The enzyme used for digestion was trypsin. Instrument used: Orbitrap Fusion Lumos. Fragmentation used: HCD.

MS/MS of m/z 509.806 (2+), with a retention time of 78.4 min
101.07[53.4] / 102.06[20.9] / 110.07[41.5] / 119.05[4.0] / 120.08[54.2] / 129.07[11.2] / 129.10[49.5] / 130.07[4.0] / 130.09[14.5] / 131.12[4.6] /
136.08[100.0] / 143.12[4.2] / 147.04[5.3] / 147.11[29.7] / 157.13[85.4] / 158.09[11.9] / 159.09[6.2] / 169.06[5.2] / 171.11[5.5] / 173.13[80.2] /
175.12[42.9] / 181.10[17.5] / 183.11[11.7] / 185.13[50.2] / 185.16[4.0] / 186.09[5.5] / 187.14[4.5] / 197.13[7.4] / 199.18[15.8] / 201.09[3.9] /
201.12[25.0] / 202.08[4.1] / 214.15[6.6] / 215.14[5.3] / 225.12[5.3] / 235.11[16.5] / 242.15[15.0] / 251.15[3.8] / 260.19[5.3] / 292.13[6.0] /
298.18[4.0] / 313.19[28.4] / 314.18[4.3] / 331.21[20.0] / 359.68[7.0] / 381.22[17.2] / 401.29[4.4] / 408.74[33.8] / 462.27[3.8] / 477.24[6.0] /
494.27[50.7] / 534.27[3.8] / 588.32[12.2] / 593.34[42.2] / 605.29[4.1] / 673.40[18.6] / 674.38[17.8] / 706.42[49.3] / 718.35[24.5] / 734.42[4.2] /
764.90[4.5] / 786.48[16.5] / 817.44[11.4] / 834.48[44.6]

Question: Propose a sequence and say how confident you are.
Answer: ALQLVYGVR
Confidence: confident, 99%

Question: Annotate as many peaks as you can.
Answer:
101.07 imm. Q
136.08 imm. Y
157.13 a2
158.09 y1-NH3
175.12 y1
185.13 b2
214.15 internal LQ-CO
242.15 internal LQ
313.19 b3
314.18 y3-NH3
331.21 y3
477.24 y4-NH3
494.27 y4
593.34 y5
706.42 y6
834.48 y7